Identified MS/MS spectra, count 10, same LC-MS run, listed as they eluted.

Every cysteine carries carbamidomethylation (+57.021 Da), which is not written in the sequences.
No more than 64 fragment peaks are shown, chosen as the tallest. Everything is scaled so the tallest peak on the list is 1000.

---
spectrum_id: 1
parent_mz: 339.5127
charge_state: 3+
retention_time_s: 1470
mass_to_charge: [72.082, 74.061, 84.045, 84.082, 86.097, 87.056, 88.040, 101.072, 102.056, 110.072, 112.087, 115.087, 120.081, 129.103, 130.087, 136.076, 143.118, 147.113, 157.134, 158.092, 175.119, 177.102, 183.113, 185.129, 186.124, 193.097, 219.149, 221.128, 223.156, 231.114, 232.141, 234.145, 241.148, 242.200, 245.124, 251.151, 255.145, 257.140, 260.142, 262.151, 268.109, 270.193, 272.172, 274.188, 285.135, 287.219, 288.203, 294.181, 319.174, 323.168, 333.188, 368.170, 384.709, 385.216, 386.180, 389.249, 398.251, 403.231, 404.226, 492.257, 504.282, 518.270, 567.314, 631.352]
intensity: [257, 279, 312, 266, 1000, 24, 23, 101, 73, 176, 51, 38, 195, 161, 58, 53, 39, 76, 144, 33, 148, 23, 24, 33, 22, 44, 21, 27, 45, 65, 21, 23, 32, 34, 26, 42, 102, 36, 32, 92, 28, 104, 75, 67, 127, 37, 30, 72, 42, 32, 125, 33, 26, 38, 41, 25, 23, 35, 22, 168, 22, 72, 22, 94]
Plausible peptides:
  TFHIGGAASR (0.99)
PTMs: none | Precursor error: -3.6 ppm | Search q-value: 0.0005 | Observed mass: 1015.516 Da
Ion assignments: 86.097: immonium L/I | 74.061: a1 | 120.081: immonium F | 110.072: immonium H | 175.119: y1 | 285.135: int(FH) | 333.188: y3 | 631.352: y7 | 262.151: y2 | 518.270: y6 | 231.114: b2-H2O | 112.087: immonium R-NH3 | 223.156: int(HI-CO) | 251.151: int(HI) | 386.180: b3 | 257.140: int(FH-CO) | 158.092: y1-NH3 | 368.170: b3-H2O | 221.128: a2 | 384.709: y8^2+ | 245.124: y2-NH3 | 404.226: y4

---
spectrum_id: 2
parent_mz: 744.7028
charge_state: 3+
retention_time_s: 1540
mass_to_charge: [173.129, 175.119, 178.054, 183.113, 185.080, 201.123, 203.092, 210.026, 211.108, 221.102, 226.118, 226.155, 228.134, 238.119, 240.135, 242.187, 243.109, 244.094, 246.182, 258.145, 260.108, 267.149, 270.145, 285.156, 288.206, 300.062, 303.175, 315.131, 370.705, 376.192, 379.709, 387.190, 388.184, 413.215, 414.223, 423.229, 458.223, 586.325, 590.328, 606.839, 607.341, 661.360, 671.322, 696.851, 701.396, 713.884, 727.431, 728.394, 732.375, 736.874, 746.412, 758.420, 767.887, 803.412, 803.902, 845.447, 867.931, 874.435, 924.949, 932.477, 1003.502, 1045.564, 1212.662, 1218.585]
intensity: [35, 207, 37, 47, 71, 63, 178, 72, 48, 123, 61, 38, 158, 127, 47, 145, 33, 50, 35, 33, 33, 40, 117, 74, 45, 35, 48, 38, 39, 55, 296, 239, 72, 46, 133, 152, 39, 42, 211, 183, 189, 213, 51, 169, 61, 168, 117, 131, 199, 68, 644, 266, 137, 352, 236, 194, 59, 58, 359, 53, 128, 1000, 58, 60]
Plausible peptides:
  LNGVNEAAAPTDEEKAQYRR (0.90)
PTMs: none | Precursor error: -2.9 ppm | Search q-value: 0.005 | Observed mass: 2231.087 Da
Ion assignments: 924.949: y16^2+ | 803.412: y14^2+ | 387.190: int(EEK) | 175.119: y1 | 732.375: y12^2+ | 696.851: y11^2+ | 228.134: b2 | 767.887: y13^2+ | 270.145: int(APT) | 285.156: b3 | 867.931: y15^2+ | 211.108: b2-NH3 | 240.135: int(AAP) | 267.149: b3-H2O | 458.223: int(EEKA) | 315.131: int(NEA)

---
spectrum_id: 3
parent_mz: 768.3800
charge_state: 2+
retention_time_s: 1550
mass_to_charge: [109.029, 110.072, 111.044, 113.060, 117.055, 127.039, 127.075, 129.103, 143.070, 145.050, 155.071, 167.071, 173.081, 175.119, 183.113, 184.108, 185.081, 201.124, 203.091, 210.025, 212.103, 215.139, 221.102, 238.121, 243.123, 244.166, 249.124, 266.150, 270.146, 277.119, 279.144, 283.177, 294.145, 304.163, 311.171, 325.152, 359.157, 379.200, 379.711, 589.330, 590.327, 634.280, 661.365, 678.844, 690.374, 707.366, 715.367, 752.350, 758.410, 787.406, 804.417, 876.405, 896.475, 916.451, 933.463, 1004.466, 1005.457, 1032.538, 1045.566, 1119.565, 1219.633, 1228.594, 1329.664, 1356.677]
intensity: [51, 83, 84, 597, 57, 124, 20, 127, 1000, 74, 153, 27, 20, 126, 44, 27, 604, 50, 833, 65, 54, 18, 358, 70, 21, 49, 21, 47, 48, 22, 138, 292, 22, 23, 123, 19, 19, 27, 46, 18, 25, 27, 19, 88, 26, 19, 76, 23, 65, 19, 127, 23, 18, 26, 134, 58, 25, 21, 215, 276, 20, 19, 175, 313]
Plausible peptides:
  [+42.0106]-M[+15.9949]QVSVENTTALER (0.90)
PTMs: acetylation on the N-terminus and oxidation on M1 | Precursor error: +10.2 ppm | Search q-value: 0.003 | Observed mass: 1534.745 Da
Ion assignments: 1119.565: y10 | 1329.664: y12-NH3 | 933.463: y8 | 804.417: y7 | 175.119: y1 | 916.451: y8-NH3 | 690.374: y6 | 304.163: y2 | 1032.538: y9 | 787.406: y7-NH3 | 589.330: y5

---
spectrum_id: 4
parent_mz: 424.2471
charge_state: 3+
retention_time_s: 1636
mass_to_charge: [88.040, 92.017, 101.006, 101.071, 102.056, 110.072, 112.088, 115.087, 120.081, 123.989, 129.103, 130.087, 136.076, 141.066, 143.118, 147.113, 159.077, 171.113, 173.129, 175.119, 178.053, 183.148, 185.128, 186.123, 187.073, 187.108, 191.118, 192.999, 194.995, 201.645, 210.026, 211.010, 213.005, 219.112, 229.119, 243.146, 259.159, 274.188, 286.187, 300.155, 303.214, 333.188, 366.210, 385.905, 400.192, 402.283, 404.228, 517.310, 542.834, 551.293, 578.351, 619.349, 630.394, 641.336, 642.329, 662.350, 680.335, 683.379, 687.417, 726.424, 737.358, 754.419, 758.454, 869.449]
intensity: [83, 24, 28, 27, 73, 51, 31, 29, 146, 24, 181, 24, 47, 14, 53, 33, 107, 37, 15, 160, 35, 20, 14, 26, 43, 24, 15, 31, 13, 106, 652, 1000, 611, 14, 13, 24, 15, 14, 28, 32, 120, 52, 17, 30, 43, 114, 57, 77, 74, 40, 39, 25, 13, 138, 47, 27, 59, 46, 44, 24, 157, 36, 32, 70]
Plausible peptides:
  DAGRIAGLDVKR (0.99)
PTMs: none | Precursor error: +3.3 ppm | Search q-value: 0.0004 | Observed mass: 1269.719 Da
Ion assignments: 175.119: y1 | 641.336: b7 | 303.214: y2 | 402.283: y3 | 159.077: a2 | 201.645: y3^2+ | 88.040: a1 | 517.310: y4 | 542.834: y10^2+ | 869.449: b9 | 687.417: y6 | 187.073: b2 | 400.192: b4 | 578.351: y11^2+ | 754.419: b8 | 758.454: y7 | 112.088: immonium R-NH3 | 385.905: y11^3+ | 286.187: y2-NH3 | 726.424: a8 | 259.159: y4^2+ | 630.394: y5

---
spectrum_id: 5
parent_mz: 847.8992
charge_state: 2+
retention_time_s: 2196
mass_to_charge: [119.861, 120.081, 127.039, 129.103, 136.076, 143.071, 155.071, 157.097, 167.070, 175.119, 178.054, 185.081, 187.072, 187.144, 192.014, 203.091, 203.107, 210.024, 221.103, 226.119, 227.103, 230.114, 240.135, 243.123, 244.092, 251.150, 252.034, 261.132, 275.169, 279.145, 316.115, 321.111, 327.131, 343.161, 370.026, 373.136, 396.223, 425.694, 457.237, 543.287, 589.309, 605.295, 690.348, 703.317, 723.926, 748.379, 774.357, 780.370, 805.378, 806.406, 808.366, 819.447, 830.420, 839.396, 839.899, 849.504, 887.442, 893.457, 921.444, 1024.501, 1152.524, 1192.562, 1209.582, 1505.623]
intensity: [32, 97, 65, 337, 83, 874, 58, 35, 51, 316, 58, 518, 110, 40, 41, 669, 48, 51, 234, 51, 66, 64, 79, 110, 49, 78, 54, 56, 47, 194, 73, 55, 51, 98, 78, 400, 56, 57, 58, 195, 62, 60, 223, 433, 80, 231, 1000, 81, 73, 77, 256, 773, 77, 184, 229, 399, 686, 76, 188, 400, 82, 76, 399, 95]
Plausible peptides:
  DAEGLGQHLACPGVDR (0.99)
PTMs: only the fixed ones | Precursor error: -0.2 ppm | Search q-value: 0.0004 | Observed mass: 1693.784 Da
Ion assignments: 774.357: y7 | 887.442: y8 | 703.317: y6 | 373.136: b4 | 1024.501: y9 | 1209.582: y11 | 129.103: int(GV-CO) | 175.119: y1 | 808.366: b8 | 690.348: y13^2+ | 543.287: y5 | 921.444: b9 | 187.072: b2 | 780.370: a8 | 251.150: int(HL) | 1192.562: y11-NH3 | 316.115: b3 | 605.295: y11^2+ | 157.097: int(GV)

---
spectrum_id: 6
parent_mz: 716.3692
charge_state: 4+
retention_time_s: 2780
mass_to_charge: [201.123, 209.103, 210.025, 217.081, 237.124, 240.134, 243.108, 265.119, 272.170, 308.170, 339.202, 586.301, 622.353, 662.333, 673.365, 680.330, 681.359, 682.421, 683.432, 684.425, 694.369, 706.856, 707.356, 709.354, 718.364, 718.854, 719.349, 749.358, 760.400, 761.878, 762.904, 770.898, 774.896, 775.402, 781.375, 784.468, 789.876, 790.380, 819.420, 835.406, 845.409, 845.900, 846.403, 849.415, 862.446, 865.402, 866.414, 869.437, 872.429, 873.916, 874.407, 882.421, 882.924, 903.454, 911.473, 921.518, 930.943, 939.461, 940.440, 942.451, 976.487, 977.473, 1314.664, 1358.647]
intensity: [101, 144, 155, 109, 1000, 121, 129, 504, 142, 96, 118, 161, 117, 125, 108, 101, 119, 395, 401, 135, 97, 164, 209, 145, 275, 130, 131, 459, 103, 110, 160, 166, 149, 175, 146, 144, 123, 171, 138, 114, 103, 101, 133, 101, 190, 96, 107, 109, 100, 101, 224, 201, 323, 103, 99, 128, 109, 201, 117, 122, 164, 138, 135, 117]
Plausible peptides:
  HAVLHNQKDAGTYIPLQNLYEGQPR (0.90)
PTMs: none | Precursor error: -3.3 ppm | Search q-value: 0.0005 | Observed mass: 2861.448 Da
Ion assignments: 749.358: y6 | 718.364: b13^2+ | 862.446: y7 | 775.402: b14^2+ 13C | 976.487: y8 | 586.301: y5 | 774.896: b14^2+ | 709.354: b13-H2O^2+ | 209.103: b2 | 272.170: y2 | 1314.664: y11 | 339.202: int(PLQ) | 845.409: y7-NH3 | 911.473: b8-NH3 | 308.170: b3

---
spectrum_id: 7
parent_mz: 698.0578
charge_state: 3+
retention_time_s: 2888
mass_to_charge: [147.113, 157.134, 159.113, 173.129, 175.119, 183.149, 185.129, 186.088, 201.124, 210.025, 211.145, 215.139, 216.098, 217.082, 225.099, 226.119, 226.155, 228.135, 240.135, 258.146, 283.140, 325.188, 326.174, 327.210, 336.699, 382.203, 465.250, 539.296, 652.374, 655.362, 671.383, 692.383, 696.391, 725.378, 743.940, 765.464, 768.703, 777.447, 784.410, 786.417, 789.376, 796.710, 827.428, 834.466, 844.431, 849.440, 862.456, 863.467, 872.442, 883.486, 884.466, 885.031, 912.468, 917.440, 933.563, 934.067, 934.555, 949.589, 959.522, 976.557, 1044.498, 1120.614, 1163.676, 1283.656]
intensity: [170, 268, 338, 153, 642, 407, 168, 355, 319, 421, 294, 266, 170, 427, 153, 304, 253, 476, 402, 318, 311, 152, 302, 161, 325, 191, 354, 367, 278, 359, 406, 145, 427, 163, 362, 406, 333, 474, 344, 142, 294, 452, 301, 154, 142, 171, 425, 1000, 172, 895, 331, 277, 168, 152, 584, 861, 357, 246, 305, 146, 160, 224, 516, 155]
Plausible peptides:
  AVRPDLLLAVDQEGGRVQR (0.99)
PTMs: none | Precursor error: -1.6 ppm | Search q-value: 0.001 | Observed mass: 2091.152 Da
Ion assignments: 883.486: y16^2+ | 175.119: y1 | 1163.676: b11 | 777.447: y14^2+ | 765.464: b7 | 539.296: b5 | 655.362: y6-NH3 | 465.250: y8^2+ | 784.410: y7-NH3 | 336.699: y6^2+ | 959.522: b18^2+ | 326.174: int(PDL) | 652.374: b6 | 949.589: b9 | 912.468: y8-NH3 | 327.210: b3 | 1044.498: y9 | 692.383: precursor-NH3^3+

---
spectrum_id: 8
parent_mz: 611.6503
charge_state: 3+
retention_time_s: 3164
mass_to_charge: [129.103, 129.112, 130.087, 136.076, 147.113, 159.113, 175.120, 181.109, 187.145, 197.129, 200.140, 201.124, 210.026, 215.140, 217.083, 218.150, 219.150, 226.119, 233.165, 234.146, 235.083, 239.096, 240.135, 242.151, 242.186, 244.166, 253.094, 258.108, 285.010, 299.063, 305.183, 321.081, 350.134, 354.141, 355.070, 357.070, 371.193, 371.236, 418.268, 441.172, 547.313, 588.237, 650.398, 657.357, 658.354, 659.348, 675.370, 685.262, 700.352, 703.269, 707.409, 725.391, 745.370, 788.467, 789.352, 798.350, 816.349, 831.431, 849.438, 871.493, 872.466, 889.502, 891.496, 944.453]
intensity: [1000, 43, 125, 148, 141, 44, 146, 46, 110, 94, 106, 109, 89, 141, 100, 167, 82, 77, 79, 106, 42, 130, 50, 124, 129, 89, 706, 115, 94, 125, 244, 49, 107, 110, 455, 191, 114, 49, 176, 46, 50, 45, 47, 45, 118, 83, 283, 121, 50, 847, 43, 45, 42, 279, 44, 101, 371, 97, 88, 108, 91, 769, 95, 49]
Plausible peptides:
  HDTSFDLKTLQELSAK (0.99)
PTMs: none | Precursor error: -1.4 ppm | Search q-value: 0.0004 | Observed mass: 1831.929 Da
Ion assignments: 129.103: y1-H2O | 703.269: b6 | 889.502: y8 | 253.094: b2 | 816.349: b7 | 675.370: y6 | 305.183: y3 | 418.268: y4 | 218.150: y2 | 147.113: y1 | 215.140: int(TL) | 242.186: int(LK) | 130.087: y1-NH3 | 242.151: int(LQ) | 685.262: b6-H2O | 258.108: int(QE) | 371.193: int(LQE) | 187.145: int(TL-CO) | 354.141: b3 | 201.124: y2-NH3 | 871.493: y8-H2O | 350.134: int(SFD) | 200.140: y2-H2O | 798.350: b7-H2O | 217.083: int(DT) | 197.129: int(TL-H2O) | 872.466: y8-NH3 | 547.313: y5 | 944.453: b8 | 441.172: b4 | 657.357: y6-H2O | 588.237: b5 | 235.083: b2-H2O

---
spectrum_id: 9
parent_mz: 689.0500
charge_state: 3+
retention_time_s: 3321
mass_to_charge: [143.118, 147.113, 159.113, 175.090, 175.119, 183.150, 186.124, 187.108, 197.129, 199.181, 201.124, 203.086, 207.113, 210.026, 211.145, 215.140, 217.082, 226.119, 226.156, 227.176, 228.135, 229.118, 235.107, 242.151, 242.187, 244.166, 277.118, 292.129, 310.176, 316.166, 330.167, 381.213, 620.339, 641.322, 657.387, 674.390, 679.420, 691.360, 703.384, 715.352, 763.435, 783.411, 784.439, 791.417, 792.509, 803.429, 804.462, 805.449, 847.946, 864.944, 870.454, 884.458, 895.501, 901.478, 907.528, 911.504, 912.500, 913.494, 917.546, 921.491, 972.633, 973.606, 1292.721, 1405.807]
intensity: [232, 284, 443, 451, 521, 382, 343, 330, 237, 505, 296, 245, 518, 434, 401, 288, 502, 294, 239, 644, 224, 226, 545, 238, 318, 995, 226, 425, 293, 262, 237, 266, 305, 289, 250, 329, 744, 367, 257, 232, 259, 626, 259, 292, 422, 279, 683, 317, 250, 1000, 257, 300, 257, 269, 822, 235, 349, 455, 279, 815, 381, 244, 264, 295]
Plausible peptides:
  AMSELKLGAASVDLGKLAYK (0.99)
PTMs: none | Precursor error: -0.4 ppm | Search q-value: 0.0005 | Observed mass: 2064.128 Da
Ion assignments: 907.528: y8 | 679.420: y6 | 175.090: a2 | 792.509: y7 | 884.458: b9-NH3 | 1405.807: y14 | 310.176: y2 | 147.113: y1 | 901.478: b9 | 381.213: y3 | 1292.721: y13 | 203.086: b2

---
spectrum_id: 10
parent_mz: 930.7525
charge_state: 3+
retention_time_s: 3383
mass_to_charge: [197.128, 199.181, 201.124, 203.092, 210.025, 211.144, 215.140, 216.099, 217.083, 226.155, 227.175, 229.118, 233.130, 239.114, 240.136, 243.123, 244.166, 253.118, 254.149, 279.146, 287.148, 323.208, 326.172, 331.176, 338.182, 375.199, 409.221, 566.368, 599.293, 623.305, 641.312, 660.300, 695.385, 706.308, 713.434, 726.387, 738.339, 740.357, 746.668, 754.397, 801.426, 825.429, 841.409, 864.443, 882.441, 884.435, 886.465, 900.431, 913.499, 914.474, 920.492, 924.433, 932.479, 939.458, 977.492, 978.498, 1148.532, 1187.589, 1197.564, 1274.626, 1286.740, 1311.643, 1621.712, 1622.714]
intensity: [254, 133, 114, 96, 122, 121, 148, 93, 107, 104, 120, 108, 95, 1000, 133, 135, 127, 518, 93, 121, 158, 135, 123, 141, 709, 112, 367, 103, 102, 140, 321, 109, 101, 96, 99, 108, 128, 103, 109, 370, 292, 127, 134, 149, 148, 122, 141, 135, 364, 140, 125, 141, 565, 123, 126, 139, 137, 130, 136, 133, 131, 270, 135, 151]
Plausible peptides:
  THVATMLSGANNLM[+15.9949]DM[+15.9949]KEEDFGLAY (0.90)
PTMs: oxidation on M14 and oxidation on M16 | Precursor error: +0.4 ppm | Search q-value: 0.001 | Observed mass: 2789.236 Da
Ion assignments: 239.114: b2 | 338.182: b3 | 253.118: y2 | 754.397: b7 | 409.221: b4 | 641.312: b6 | 924.433: b17^2+ | 623.305: b6-H2O | 1197.564: b12 | 841.409: b8 | 599.293: b12^2+ | 216.099: int(SGA)

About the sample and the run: Peptides were generated by digestion with trypsin. The instrument was Q Exactive HF, and the fragmentation method was HCD.